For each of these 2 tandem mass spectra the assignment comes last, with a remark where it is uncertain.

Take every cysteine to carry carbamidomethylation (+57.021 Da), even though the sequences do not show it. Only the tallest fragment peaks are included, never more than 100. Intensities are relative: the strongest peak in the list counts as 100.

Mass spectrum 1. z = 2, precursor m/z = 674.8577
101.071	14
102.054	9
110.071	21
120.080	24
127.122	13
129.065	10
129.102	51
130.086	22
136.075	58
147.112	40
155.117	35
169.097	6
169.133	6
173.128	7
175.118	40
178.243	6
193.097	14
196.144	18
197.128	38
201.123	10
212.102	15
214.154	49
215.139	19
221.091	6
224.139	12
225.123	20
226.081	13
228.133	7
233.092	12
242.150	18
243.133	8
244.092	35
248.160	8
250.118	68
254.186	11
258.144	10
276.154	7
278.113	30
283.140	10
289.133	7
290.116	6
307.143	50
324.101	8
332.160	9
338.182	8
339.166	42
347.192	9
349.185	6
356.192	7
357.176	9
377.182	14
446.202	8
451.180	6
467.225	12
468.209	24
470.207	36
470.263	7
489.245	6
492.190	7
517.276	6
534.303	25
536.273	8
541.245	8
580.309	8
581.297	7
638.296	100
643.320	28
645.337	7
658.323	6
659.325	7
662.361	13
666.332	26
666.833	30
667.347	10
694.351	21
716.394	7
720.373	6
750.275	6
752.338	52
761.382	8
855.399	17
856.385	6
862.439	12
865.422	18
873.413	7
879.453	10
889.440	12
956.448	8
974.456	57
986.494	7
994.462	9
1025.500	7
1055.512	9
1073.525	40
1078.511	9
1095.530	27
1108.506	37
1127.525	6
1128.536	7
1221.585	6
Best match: [+26.0157]-KVSEYGAQLAEK
Estimated probability: 25%
Fragment assignments: {"147.112": "y1", "276.154": "y2", "347.192": "y3", "716.394": "y7", "879.453": "y8", "1095.530": "y10", "155.117": "b1", "254.186": "b2", "470.263": "b4", "761.382": "b7", "889.440": "b8", "129.102": "y1-H2O", "130.086": "y1-NH3", "258.144": "y2-H2O", "1078.511": "y10-NH3", "127.122": "a1", "101.071": "immonium Q", "102.054": "immonium E", "136.075": "immonium Y"}

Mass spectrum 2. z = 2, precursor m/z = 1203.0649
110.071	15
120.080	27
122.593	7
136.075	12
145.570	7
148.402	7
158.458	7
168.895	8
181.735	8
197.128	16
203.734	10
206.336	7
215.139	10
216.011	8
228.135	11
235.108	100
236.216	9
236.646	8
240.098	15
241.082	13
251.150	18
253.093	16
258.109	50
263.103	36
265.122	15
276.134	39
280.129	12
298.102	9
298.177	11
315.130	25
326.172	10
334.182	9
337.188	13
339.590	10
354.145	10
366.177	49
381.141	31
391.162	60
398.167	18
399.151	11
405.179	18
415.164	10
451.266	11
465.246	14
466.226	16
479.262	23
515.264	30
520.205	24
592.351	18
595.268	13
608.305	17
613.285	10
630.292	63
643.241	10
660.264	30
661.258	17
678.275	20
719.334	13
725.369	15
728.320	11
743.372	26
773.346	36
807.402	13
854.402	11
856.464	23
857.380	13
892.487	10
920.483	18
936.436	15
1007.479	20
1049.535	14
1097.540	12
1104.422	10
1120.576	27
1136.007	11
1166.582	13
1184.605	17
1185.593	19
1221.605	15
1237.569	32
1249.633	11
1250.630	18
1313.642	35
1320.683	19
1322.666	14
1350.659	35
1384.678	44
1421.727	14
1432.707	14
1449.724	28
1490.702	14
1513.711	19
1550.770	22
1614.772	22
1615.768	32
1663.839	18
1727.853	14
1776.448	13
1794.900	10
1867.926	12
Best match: DFQEGTLTEAEAQELIDHIVM[+15.9949]
Estimated probability: 60%
Also possible: DFQEGTLTEAEAQELIDH[+15.9949]IVM (35%)
The fragments leave the site open.
Fragment assignments for the first candidate: {"265.122": "y2", "515.264": "y4", "630.292": "y5", "743.372": "y6", "856.464": "y7", "1184.605": "y10", "1313.642": "y11", "1384.678": "y12", "1513.711": "y13", "1614.772": "y14", "1727.853": "y15", "263.103": "b2", "391.162": "b3", "520.205": "b4", "678.275": "b6", "451.266": "y4-CH4SO", "725.369": "y6-H2O", "1166.582": "y10-H2O", "1320.683": "y12-CH4SO", "1449.724": "y13-CH4SO", "1550.770": "y14-CH4SO", "1867.926": "y17-H2O", "660.264": "b6-H2O", "773.346": "b7-H2O", "235.108": "a2", "315.130": "internal-QEG", "366.177": "internal-IDH", "405.179": "internal-FQE", "465.246": "internal-DHIV", "479.262": "internal-LIDH", "110.071": "immonium H", "120.080": "immonium F", "1615.768": "y14 13C"}

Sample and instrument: The specimen is from Prevotella intermedia ATCC 25611 = DSM 20706. Sample details: strain: ATCC 25611; medium: brain-heart infusion and tryptic soy broth with hemin, vitamin K and cysteine; time: 24 h growth. Proteins were cut into peptides with trypsin. Measurements were performed with Orbitrap Fusion Lumos as the instrument.